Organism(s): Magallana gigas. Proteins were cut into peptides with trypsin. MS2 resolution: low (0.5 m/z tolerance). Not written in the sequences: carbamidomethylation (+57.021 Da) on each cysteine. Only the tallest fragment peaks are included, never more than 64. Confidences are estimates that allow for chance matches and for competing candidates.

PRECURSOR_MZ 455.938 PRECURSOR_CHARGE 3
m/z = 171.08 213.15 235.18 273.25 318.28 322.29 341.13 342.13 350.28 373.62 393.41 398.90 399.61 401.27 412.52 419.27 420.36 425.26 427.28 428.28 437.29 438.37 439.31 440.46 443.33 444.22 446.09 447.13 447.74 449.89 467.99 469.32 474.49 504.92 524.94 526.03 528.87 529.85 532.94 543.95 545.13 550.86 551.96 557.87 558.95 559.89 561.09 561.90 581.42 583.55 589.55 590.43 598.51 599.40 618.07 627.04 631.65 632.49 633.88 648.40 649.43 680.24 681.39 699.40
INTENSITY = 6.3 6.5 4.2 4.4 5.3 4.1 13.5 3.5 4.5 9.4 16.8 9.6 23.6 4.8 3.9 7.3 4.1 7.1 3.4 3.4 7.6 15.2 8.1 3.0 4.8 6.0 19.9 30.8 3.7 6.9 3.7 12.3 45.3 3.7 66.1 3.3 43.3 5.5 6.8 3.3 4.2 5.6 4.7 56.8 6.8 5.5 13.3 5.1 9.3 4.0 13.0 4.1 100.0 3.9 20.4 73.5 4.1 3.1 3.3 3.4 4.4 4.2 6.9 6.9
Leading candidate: LGFTGPIVGVHIR - 0.99
Measured neutral mass: 1364.792 Da
Peak labels: b2 (171.08), b3 (318.28), y6^2 (341.13), b8^2 (393.41), y11^3 (399.61), b4 (419.27), y3 (425.26), y8^2 (446.09), y9^2 (474.49), y10^2 (524.94), y5 (581.42), y11-H2O^2 (589.55), y11^2 (598.51), y12-H2O^2 (618.07), y12^2 (627.04)